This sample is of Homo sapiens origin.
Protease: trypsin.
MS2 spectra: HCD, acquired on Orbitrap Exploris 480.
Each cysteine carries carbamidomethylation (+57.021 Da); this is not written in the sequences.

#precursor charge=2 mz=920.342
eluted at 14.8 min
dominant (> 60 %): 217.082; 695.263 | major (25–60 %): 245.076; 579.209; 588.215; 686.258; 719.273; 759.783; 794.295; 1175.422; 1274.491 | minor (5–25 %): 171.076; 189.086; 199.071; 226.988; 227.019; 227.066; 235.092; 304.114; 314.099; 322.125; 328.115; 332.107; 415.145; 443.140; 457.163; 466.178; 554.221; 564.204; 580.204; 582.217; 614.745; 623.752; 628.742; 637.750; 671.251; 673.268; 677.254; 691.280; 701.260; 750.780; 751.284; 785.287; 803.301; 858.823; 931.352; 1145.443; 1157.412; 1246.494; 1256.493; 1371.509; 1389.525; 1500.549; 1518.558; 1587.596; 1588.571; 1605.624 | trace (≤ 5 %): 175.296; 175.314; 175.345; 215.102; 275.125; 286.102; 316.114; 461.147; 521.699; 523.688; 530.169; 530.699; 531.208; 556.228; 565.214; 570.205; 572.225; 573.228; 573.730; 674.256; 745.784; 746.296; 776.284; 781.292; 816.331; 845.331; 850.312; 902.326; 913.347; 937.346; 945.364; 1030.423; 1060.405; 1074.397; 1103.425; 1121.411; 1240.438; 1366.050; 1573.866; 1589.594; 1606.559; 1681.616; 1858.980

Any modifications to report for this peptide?
No, there is none to report.

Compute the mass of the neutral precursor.
The expression (m/z − 1.00728) × 2 evaluates to 1838.669 Da.

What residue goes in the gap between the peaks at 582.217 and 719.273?
That is a gap of 137.056, so it matches histidine (H) (residue mass 137.059).

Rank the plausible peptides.
#1 EDAEHHPDEDVDESES (very strong)

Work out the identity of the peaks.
{"internal DV": 215.102, "a_2": 217.082, "b_2-18": 227.066, "y_2": 235.092, "b_2": 245.076, "internal HH": 275.125, "y_3-18": 304.114, "internal DES-18": 314.099, "b_3": 316.114, "y_3": 322.125, "internal DES": 332.107, "internal DESE": 461.147, "b_8(2+)": 466.178, "b_9-18(2+)": 521.699, "b_9(2+)": 530.699, "a_5": 554.221, "internal PDEDV": 556.228, "b_5-18": 564.204, "b_10-18(2+)": 579.209, "b_5": 582.217, "b_10(2+)": 588.215, "b_11-18(2+)": 628.742, "b_11(2+)": 637.750, "internal PDEDVD": 671.251, "b_12-18(2+)": 686.258, "a_6": 691.280, "b_12(2+)": 695.263, "b_6-18": 701.260, "b_6": 719.273, "b_13-18(2+)": 750.780, "b_13-18(2+) isotope": 751.284, "b_13(2+)": 759.783, "b_14-18(2+)": 794.295, "b_14(2+)": 803.301, "b_7": 816.331, "b_15-18(2+)": 858.823, "b_8-18": 913.347, "b_8": 931.352, "b_9": 1060.405, "y_10": 1121.411, "b_10-18": 1157.412, "b_10": 1175.422, "a_11": 1246.494, "b_11": 1274.491, "b_12-18": 1371.509, "b_12": 1389.525, "b_13-18": 1500.549, "b_13": 1518.558, "b_14-18": 1587.596}

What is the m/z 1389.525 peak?
It is b_12 at m/z 1389.525: the first 12 residues (EDAEHHPDEDVD), charge 1+.

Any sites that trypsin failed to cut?
No, none.

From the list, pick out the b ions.
b2, b3, b5, b6, b7, b8, b9, b10, b11, b12, b13 and b14.